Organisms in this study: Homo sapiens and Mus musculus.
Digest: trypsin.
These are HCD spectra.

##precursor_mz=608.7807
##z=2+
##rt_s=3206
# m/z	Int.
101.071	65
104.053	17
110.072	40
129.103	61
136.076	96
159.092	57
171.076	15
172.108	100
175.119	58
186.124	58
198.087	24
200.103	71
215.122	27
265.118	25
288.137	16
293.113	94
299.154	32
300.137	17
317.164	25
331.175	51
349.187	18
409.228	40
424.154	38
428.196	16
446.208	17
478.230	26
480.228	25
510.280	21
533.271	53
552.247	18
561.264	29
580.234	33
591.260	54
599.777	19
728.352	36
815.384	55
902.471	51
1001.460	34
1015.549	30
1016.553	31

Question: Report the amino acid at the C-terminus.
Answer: Residue: arginine (R).

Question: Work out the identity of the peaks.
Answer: 175.119 (y1), 409.228 (y3), 510.280 (y4), 728.352 (y6), 815.384 (y7), 1001.460 (y8), 198.087 (b2-H2O), 101.071 (a1), 599.777 (prec-H2O(2+)), 104.053 (immonium M), 110.072 (immonium H), 159.092 (immonium W)

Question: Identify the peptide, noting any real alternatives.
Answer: QSWSSMTPHR
Probability correct: 0.99

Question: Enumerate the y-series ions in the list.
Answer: y1, y3, y4, y6, y7 and y8.

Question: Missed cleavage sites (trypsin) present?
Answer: No missed sites.

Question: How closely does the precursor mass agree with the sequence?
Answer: The m/z should be 608.7800 in theory, so the error is +1.1 ppm.